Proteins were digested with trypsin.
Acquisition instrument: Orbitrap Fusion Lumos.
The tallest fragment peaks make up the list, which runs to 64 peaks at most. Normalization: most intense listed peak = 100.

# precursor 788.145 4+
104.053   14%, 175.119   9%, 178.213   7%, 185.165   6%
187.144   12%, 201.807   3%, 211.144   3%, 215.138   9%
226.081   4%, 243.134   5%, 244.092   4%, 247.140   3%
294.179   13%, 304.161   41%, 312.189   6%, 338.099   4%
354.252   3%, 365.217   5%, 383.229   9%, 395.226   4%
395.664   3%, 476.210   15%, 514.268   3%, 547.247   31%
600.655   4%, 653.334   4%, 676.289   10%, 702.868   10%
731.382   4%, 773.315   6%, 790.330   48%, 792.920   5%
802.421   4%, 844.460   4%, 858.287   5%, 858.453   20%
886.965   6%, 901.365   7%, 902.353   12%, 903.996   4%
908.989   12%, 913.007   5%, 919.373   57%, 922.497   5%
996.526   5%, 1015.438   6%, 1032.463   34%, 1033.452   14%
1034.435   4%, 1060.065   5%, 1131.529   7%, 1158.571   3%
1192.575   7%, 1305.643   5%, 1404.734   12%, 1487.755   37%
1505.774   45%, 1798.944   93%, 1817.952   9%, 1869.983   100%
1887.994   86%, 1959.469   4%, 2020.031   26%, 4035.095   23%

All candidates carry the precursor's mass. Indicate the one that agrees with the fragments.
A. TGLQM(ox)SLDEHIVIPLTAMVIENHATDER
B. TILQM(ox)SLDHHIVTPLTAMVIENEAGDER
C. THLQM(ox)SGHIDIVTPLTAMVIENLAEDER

Chosen: B (TILQM(ox)SLDHHIVTPLTAMVIENEAGDER). In terms of matched b and y ions, the counts are 3 for A, 18 for B and 2 for C.

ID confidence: confident
Marked peaks:
104.053 → M immonium
175.119 → y1
187.144 → a2
211.144 → int. PL
215.138 → b2
226.081 → int. EN-H2O
243.134 → int. IE
244.092 → int. EN
294.179 → int. TPL-H2O
304.161 → y2
312.189 → int. TPL
383.229 → int. PLTA
476.210 → y4
514.268 → int. PLTAM
547.247 → y5
653.334 → b11++
676.289 → y6
702.868 → b12++
790.330 → y7
792.920 → b14-H2O++
858.453 → b15++
901.365 → y8-H2O
902.353 → y8-NH3
908.989 → b16++
919.373 → y8
1015.438 → y9-NH3
1032.463 → y9
1131.529 → y10
1192.575 → b10
1404.734 → b12
1487.755 → b13-H2O
1505.774 → b13
1798.944 → b16-H2O
1869.983 → b17-H2O
1887.994 → b17